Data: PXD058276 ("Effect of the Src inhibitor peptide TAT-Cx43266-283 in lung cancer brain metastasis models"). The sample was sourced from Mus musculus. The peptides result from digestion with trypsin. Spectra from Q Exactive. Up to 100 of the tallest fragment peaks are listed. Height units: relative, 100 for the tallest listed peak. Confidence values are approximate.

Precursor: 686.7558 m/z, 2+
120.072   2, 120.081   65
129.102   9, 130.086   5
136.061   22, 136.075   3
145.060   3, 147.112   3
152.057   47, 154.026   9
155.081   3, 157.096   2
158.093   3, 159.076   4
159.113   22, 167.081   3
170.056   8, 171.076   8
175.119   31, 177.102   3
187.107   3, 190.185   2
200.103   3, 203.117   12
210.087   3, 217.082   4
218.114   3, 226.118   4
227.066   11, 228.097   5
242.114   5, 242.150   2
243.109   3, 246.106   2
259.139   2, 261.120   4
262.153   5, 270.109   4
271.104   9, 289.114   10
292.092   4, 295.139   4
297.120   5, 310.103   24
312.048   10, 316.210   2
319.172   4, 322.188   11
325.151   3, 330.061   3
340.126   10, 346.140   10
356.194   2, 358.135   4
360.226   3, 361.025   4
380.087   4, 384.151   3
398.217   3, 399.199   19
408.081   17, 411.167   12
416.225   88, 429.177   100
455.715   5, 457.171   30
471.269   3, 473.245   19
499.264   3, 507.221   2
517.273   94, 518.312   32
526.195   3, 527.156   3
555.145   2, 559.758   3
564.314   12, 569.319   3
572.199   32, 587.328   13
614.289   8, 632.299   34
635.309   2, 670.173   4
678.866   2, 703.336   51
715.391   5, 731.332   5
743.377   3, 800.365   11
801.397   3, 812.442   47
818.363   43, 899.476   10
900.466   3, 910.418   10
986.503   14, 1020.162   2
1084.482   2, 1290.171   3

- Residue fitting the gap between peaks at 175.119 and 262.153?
  The gap equals 87.034 and corresponds to serine (S), which has a residue mass of 87.032.

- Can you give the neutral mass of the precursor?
  A neutral mass of 1371.497 Da follows from (m/z − 1.00728) × 2.

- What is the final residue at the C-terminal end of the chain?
  Arginine (R)

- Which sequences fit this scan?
  1. (pyro)-QDT(ph)FDADTPGSR (0.99)

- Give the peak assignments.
  y1 175.119 | y2 262.153 | y3 319.172 | y4 416.225 | y5 517.273 | y6 632.299 | y7 703.336 | y8 818.363 | b2 227.066 | b3 408.081 | b4 555.145 | b5 670.173 | y1-NH3 158.093 | y4-H2O 398.217 | y4-NH3 399.199 | y5-H2O 499.264 | y6-H2O 614.289 | b3-H3PO4 310.103 | b4-H3PO4 457.171 | b5-H3PO4 572.199 | a3 380.087 | a4 527.156 | int(GS) 145.060 | int(PG) 155.081 | int(DT) 217.082 | int(PGS) 242.114 | imm(F) 120.081

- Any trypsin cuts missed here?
  The peptide contains none.

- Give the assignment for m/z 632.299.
  Identity of m/z 632.299: y6 - the last 6 residues (DTPGSR), charge 1+.

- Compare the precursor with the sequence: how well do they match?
  The calculated m/z comes out at 686.7563, for an error of -0.7 ppm.

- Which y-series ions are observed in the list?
  y1, y2, y3, y4, y5, y6, y7 and y8.